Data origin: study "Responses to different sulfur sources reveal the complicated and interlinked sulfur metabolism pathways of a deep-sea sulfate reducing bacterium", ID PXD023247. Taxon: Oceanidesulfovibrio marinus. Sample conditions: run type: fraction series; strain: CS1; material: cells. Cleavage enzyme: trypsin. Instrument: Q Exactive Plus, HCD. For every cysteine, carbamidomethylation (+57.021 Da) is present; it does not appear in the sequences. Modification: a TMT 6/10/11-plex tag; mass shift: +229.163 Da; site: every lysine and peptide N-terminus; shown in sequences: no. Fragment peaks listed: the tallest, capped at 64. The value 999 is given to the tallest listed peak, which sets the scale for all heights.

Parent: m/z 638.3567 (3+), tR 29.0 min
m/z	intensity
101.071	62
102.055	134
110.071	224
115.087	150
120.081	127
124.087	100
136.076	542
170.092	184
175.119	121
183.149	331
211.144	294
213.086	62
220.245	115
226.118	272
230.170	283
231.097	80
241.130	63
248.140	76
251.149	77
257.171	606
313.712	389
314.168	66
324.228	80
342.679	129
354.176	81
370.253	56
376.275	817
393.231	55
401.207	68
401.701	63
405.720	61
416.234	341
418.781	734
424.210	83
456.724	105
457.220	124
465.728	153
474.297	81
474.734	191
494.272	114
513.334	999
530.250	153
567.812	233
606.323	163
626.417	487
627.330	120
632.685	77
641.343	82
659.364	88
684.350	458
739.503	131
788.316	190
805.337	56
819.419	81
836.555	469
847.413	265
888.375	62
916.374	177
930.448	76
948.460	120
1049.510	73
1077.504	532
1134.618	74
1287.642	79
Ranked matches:
#1 GEPNGYTEPILHK - very strong
Elemental formula: C81[13C]8H139N19[15N]2O25
Monoisotopic mass: 1912.0460 Da
Mass error: +1.2 ppm
Backbone bonds with an ion: 10 of 12
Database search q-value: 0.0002
Protein: Malate synthase G (glcB, A0ABX6NK01)
Position in protein: 703-715
Measured neutral mass: 1912.048 Da
Order taken from the database: G1-E2, P3-N4
Peak assignments: 102.055 [E immonium], 110.071 [H immonium], 136.076 [Y immonium], 183.149 [internal PI-CO], 211.144 [internal PI], 213.086 [internal TE-H2O], 230.170 [tag ion], 231.097 [internal TE], 251.149 [internal LH], 257.171 [y2²⁺], 313.712 [y3²⁺], 324.228 [internal PIL], 370.253 [y4²⁺], 376.275 [y1], 416.234 [b2], 418.781 [y5²⁺], 474.297 [y6-H2O²⁺], 513.334 [y2], 626.417 [y3], 627.330 [b4], 632.685 [parent-NH3³⁺], 684.350 [b5], 739.503 [y4], 819.419 [a6], 836.555 [y5], 847.413 [b6], 930.448 [b7-H2O], 948.460 [b7], 1049.510 [a8], 1077.504 [b8], 1287.642 [b10]